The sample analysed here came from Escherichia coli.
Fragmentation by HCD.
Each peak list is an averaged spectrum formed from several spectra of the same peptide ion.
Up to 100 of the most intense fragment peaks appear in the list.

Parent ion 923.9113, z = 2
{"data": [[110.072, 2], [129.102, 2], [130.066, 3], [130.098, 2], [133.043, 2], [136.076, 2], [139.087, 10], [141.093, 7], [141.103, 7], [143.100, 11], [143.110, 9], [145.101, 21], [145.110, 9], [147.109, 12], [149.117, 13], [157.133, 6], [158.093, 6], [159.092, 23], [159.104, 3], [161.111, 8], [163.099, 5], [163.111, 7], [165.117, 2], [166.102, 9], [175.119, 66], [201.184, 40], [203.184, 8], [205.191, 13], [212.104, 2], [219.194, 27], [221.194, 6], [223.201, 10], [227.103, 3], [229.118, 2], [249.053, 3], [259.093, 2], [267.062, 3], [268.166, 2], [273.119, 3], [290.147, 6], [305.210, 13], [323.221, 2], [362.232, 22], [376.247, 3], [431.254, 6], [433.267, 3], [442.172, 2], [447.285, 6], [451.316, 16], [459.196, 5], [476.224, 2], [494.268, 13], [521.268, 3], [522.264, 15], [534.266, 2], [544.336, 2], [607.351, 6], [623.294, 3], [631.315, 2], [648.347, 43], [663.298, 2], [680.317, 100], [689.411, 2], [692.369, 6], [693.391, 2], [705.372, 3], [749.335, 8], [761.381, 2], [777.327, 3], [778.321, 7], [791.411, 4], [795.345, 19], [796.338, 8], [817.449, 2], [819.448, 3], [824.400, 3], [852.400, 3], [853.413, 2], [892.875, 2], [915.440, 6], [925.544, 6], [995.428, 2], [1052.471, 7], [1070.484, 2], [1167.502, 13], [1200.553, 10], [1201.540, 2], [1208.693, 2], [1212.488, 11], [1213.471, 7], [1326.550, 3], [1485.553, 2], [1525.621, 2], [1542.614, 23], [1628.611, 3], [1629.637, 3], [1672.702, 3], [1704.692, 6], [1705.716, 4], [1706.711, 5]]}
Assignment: [iTRAQ8plex]-GC[Carbamidomethyl]LGC[Carbamidomethyl]AEN[Deamidated]GFWDR
Posterior probability: 99%
Molecular formula: C71[13C]7H115N22[15N]O25S2; Share of listed intensity explained: 44%; Cleavages seen: 11 of 12; Order not shown by the fragments: A6-E7
Ions assigned:
y1+: 175.119
y2+: 290.147
y3+: 476.224
y4+: 623.294
y5+: 680.317
y6+: 795.345
y8+: 995.428
y10+: 1212.488
y11++: 663.298
y12+: 1485.553
b1+: 362.232
b2+: 522.264
b4+: 692.369
b5+: 852.400
b7+: 1052.471
b8+: 1167.502
b12+: 1672.702
y1-NH3+: 158.093
y2-NH3+: 273.119
y3-NH3+: 459.196
y6-H2O+: 777.327
y6-NH3+: 778.321
a2+: 494.268
a3+: 607.351
a5+: 824.400
Imm-C(cam): 133.043
Imm-W: 159.092
intact tag: 305.210
y6+ isotope: 796.338
b5+ isotope: 853.413